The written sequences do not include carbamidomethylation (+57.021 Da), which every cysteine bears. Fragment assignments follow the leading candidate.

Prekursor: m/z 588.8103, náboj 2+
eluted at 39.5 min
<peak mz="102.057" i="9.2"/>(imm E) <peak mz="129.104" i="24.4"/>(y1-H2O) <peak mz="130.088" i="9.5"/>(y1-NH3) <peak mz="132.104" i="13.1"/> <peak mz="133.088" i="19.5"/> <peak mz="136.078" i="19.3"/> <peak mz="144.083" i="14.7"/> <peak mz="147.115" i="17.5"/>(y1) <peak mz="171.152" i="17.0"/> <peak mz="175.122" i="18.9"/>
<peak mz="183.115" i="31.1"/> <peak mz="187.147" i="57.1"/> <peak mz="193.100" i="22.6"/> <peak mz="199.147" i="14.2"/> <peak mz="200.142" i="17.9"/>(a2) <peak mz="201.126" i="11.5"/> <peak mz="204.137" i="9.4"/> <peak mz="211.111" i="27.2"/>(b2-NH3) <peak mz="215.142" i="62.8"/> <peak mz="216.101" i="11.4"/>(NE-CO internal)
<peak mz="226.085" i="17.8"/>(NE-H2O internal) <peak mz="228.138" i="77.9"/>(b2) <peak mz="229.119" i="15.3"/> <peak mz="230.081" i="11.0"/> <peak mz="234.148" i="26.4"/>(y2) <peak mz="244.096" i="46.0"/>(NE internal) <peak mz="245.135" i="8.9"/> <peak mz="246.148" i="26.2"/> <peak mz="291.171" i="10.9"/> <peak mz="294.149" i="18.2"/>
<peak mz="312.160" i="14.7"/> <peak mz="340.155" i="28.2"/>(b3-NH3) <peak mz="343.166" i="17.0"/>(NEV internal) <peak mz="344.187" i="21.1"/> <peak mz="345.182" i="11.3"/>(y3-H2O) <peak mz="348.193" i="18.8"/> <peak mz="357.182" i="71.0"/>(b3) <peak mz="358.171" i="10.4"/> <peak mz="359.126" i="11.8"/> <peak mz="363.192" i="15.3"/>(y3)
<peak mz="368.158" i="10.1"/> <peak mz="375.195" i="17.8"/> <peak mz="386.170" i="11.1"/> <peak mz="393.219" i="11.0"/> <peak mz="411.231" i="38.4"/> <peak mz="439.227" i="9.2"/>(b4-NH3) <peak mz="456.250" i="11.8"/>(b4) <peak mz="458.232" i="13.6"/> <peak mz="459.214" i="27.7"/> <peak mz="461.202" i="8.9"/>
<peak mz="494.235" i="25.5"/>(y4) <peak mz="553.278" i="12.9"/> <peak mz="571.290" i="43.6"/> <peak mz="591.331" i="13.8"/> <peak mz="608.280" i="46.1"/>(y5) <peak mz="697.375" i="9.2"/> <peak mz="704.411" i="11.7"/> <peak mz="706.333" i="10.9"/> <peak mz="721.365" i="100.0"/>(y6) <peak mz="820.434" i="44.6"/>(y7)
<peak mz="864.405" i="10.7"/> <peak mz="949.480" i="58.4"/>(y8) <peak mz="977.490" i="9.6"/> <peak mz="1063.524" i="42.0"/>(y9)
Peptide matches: {"INEVLNMESK": "99%"}
Mass error: +17.3 ppm
Matched intensity: 51%
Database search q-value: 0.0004
Measured neutral mass: 1175.606 Da

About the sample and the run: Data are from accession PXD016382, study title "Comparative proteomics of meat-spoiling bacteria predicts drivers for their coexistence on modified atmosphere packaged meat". The sample: material: bacterial cells; medium: meat simulation medium; time: exponential growth phase. The sample was digested using trypsin. Mass spectrometer Q Exactive HF-X, fragmentation HCD.